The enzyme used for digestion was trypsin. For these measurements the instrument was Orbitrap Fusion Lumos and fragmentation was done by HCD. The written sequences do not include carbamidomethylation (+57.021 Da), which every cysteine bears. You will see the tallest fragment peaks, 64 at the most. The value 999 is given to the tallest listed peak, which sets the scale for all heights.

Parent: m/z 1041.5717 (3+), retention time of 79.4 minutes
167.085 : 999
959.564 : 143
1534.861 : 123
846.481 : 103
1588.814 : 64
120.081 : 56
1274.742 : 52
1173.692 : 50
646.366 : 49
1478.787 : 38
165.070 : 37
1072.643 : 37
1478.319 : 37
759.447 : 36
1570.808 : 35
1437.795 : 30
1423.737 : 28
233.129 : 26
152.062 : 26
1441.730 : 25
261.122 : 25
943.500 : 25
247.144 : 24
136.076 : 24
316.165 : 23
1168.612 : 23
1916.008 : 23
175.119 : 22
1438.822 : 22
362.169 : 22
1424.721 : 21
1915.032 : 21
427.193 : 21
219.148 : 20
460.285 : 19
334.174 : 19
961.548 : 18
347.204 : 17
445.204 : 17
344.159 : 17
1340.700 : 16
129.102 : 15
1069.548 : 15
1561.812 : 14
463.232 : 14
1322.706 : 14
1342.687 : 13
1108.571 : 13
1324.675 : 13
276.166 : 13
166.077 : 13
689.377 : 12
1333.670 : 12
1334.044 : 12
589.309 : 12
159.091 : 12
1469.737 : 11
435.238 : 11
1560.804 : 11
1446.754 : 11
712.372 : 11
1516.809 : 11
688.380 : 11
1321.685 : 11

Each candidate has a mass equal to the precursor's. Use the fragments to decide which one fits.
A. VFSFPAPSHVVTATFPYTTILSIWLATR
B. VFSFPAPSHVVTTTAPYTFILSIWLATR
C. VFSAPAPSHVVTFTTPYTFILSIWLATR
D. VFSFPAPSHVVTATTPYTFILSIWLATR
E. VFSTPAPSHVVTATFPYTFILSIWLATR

Result: A, VFSFPAPSHVVTATFPYTTILSIWLATR.

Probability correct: 90%
Interpreted peaks:
120.081 imm. F
136.076 imm. Y
159.091 imm. W
175.119 y1
219.148 a2
233.129 PY-28 internal
247.144 b2
261.122 PY internal
276.166 y2
316.165 b3-18
334.174 b3
344.159 PYT-18 internal
347.204 y3
362.169 PYT internal
460.285 y4
463.232 b4-18
589.309 PAPSHV internal
646.366 y5
712.372 b14-18^2+
759.447 y6
846.481 y7
959.564 y8
1069.548 b10
1072.643 y9
1168.612 b11
1173.692 y10
1274.742 y11
1340.700 b13
1423.737 b14-18
1437.795 y12
1441.730 b14
1534.861 y13
1570.808 b15-18
1588.814 b15